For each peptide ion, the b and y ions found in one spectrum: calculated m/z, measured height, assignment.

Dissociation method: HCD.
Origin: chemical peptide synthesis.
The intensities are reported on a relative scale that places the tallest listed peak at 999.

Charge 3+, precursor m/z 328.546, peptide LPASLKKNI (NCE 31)
132.102 177 y1
211.144 51 b2
246.145 278 y2
308.213 76 y5++
351.729 228 y6++
369.213 240 b4
374.240 999 y3
387.248 367 y7++
426.769 139 b8++
435.774 607 y8++
502.335 809 y4
615.419 202 y5
702.451 569 y6
773.488 569 y7

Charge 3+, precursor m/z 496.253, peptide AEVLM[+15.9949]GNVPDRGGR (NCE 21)
201.087 440 b2
300.155 230 b3
329.175 60 y6++
378.709 10 y7++
413.239 50 b4
435.731 20 y8++
445.263 10 y4
464.241 320 y9++
537.759 609 y10++
560.275 30 b5
594.301 999 y11++
643.835 999 y12++
708.357 50 y13++

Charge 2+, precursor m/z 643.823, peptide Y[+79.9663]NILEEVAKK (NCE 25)
147.113 190 y1
275.208 130 y2
346.245 240 y3
358.080 829 b2
445.313 160 y4
465.287 80 y8++
471.164 679 b3
522.308 150 y9++
574.356 320 y5
584.248 210 b4
703.398 679 y6
713.291 130 b5
816.483 999 y7
842.333 100 b6
929.567 350 y8
941.402 110 b7
1012.439 90 b8

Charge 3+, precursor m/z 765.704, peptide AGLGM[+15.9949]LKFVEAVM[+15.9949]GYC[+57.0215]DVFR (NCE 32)
175.119 150 y1
242.150 50 b3
299.171 40 b4
322.187 110 y2
417.731 20 b8++
421.256 180 y3
430.192 10 y6++
446.207 60 b5
531.786 140 b10++
532.220 120 y8++
536.283 140 y4
559.291 100 b6
567.305 150 b11++
581.755 20 y9++
687.386 80 b7
696.313 410 y5
834.454 110 b8
859.377 190 y6
916.398 999 y7
933.523 90 b9
1027.481 40 y17++
1062.565 120 b10
1063.434 390 y8
1133.602 240 b11
1162.502 60 y9
1232.671 70 b12
1233.539 30 y10
1362.582 20 y11

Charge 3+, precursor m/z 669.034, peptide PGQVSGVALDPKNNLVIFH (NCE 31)
155.081 110 b2
156.077 999 y1
283.140 649 b3
303.145 490 y2
382.208 220 b4
416.229 200 y3
469.241 70 b5
492.785 60 y8++
515.298 70 y4
526.262 80 b6
541.311 849 y9++
598.825 20 y10++
625.330 140 b7
628.382 20 y5
632.338 10 b13++
655.367 30 y11++
689.360 60 b14++
690.885 80 y12++
696.367 120 b8
740.420 20 y13++
742.425 40 y6
745.902 30 b15++
768.930 70 y14++
795.436 30 b16++
809.452 60 b9
812.446 240 y15++
851.978 10 b17++
856.468 140 y7
861.981 100 y16++
924.479 260 b10
926.010 30 y17++
954.521 90 y18++
984.562 30 y8
1081.615 190 y9
1196.642 40 y10
1309.726 20 y11
1380.763 20 y12

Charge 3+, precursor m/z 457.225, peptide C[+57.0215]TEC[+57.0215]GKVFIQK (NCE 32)
147.113 999 y1
262.086 302 b2
268.166 70 y4++
275.171 488 y2
317.700 46 y5++
381.747 46 y6++
388.255 465 y3
391.128 232 b3
410.258 116 y7++
418.175 70 b7++
490.273 906 y8++
491.710 116 b8++
535.324 976 y4
551.159 46 b4
554.795 534 y9++
605.318 488 y10++
634.392 558 y5
736.275 93 b6
762.487 46 y6
819.509 279 y7
835.344 116 b7
979.539 186 y8
982.412 209 b8

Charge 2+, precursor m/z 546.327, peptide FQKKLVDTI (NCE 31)
132.102 370 y1
233.150 689 y2
276.134 729 b2
323.208 10 b5++
348.177 80 y3
372.742 110 b6++
404.229 70 b3
408.763 20 y7++
430.255 300 b7++
447.245 20 y4
472.792 120 y8++
480.779 410 b8++
532.324 130 b4
560.329 30 y5
645.408 270 b5
688.424 260 y6
744.477 500 b6
816.519 999 y7
859.504 380 b7
944.578 70 y8
960.551 210 b8

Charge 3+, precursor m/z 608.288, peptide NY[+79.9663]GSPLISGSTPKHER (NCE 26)
175.119 50 y1
333.688 50 y5++
358.080 440 b2
384.212 10 y6++
415.101 90 b3
456.238 80 y8++
499.754 320 y9++
502.133 180 b4
556.296 180 y10++
612.838 80 y11++
661.365 929 y12++
666.368 130 y5
704.881 160 y13++
712.270 70 b6
733.392 999 y14++
767.416 30 y6
825.354 60 b7
854.448 10 y7
854.906 350 y15++
911.469 60 y8
998.501 180 y9
1111.585 40 y10

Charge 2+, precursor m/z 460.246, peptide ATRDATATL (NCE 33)
132.102 500 y1
173.092 120 b2
233.150 470 y2
308.656 30 b6++
329.193 30 b3
344.175 10 b7++
394.698 60 b8++
444.220 80 b4
515.257 120 b5
616.305 450 b6
687.342 999 b7
747.400 20 y7
788.390 370 b8